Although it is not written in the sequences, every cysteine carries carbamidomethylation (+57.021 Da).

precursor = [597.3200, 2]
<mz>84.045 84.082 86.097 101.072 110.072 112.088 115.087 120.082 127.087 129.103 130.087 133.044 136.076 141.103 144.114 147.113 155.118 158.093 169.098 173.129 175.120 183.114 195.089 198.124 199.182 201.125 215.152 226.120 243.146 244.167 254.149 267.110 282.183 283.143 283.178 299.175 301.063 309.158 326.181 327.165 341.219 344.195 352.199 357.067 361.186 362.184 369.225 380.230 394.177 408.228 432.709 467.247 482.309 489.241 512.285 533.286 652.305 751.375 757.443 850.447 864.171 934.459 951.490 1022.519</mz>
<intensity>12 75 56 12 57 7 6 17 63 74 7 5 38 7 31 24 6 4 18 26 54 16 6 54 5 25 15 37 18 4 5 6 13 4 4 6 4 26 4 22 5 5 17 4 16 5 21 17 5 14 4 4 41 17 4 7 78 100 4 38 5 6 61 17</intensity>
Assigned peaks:
175.120,y1
361.186,y3
489.241,y4
652.305,y5
751.375,y6
850.447,y7
951.490,y8
1022.519,y9
243.146,b2
344.195,b3
158.093,y1-NH3
934.459,y8-NH3
467.247,y8-H2O²⁺
226.120,b2-NH3
326.181,b3-H2O
327.165,b3-NH3
408.228,b7-H2O²⁺
144.114,a1
215.152,a2
173.129,int. TV-CO
183.114,int. TV-H2O
201.125,int. TV
84.045,imm E-H2O
84.082,imm K-NH3
101.072,imm Q
112.088,imm R-NH3
136.076,imm Y
Top candidate: [Carbamyl]-KATVVYQGER
Estimated confidence: firm, 99%
Mods: carbamylation on the N-terminus
Formula: C51H84N16O17
Monoisotopic mass: 1192.6200 Da
Bonds covered: 8 of 9
Protein match: Beta-2-glycoprotein 1 (APOH, P02749)
Residues the ladder does not order: G8-E9

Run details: Species sampled: Homo sapiens. Recorded for this sample: material: lung tissue; clinical group: adjacent non-tumor lung; method: label-free LC-MS/MS, Q Exactive, basic reversed-phase fractionation; fraction: bRPLC fraction 02. For digestion, trypsin was used. Fragmentation method: HCD.